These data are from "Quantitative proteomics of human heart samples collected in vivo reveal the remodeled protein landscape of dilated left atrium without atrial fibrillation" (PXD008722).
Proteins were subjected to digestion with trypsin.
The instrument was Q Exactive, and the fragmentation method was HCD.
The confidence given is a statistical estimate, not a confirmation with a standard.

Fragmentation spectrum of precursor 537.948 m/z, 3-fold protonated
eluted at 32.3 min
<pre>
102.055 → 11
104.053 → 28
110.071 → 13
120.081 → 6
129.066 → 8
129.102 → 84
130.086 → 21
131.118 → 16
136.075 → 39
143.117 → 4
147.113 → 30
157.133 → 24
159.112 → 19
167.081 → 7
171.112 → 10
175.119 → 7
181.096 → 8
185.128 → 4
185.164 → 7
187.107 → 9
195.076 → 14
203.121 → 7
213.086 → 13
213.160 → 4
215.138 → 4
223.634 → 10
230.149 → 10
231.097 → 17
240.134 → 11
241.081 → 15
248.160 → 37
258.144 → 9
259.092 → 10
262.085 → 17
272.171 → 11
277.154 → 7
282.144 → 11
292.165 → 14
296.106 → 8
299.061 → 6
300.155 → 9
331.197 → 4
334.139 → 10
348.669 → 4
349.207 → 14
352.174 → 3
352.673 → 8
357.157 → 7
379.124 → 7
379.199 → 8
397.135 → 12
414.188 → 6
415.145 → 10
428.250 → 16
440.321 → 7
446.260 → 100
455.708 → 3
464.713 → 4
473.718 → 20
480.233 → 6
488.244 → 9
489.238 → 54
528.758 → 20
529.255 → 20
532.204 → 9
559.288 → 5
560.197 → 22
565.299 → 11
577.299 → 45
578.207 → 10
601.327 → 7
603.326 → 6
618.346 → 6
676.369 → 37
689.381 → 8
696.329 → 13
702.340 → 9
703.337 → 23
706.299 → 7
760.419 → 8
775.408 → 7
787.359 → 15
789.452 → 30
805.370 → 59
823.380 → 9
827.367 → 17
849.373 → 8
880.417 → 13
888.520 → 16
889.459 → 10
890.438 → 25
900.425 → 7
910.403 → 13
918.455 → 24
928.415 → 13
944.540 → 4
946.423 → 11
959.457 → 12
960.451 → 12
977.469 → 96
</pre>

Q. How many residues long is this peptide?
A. A total of 14 residues.

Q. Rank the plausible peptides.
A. EESSYKVIVMPTTK
P(correct): 99%

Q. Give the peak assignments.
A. 102.055 [a1]; 104.053 [immonium M]; 129.102 [y1-H2O]; 130.086 [y1-NH3]; 136.075 [immonium Y]; 147.113 [y1]; 223.634 [y4^2]; 230.149 [y2-H2O]; 231.097 [a2]; 241.081 [b2-H2O]; 248.160 [y2]; 259.092 [b2]; 282.144 [internal PTT-H2O]; 300.155 [internal PTT]; 331.197 [y3-H2O]; 349.207 [y3]; 379.199 [internal SYK]; 415.145 [b4-H2O]; 428.250 [y4-H2O]; 440.321 [internal KVIV]; 446.260 [y4]; 559.288 [y5-H2O]; 577.299 [y5]; 578.207 [b5-H2O]; 676.369 [y6]; 706.299 [b6-H2O]; 789.452 [y7]; 805.370 [b7-H2O]; 823.380 [b7]; 888.520 [y8]; 918.455 [b8-H2O]

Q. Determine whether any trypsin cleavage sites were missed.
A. It contains 1, located after K6.

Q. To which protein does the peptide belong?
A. Isoleucine--tRNA ligase, mitochondrial (IARS2, Q9NSE4), residues 971 to 984.